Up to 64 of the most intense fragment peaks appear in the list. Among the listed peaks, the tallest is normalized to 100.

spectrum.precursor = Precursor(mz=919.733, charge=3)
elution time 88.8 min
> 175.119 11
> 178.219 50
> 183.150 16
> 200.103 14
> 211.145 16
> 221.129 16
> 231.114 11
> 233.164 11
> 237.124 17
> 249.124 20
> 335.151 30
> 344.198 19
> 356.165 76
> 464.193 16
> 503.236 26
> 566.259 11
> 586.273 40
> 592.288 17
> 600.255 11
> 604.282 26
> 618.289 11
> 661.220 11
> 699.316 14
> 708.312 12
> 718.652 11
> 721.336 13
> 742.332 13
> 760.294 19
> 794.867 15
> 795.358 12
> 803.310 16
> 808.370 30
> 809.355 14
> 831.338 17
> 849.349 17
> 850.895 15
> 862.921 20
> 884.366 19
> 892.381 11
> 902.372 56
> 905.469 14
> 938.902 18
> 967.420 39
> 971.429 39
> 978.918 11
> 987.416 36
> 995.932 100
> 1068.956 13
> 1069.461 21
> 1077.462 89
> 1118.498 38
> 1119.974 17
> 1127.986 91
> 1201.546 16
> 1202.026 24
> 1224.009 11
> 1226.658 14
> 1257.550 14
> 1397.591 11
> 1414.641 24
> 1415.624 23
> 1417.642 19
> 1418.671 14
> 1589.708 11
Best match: C(pyrocam)VLFTYGGC(cam)QGNGNKFYSEKEC(cam)R
Confidence in the match: 70%
Neutral mass: 2756.177 Da
Explained peaks:
175.119	y1
221.129	FT-CO internal
231.114	FT-H2O internal
249.124	FT internal
335.151	y2
356.165	b3
464.193	y3
503.236	b4
586.273	b5-H2O
592.288	y4
604.282	b5
721.336	y5
794.867	y13++
808.370	y6
938.902	y15++
967.420	y16++
971.429	y7
987.416	y17-NH3++
995.932	y17++
1068.956	y18-NH3++
1069.461	y18-NH3++ isotope
1077.462	y18++
1118.498	y8
1127.986	y19++

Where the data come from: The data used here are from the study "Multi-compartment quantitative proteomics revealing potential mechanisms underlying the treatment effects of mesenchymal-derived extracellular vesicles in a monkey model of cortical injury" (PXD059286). Material from Macaca mulatta was analysed. Sample details: material: depleted plasma; health: cortical injury of primary motor cortex; time: 14 days after injury (before second infusion). The proteins had been digested by trypsin. How were the spectra acquired? On Orbitrap Fusion Lumos, using HCD.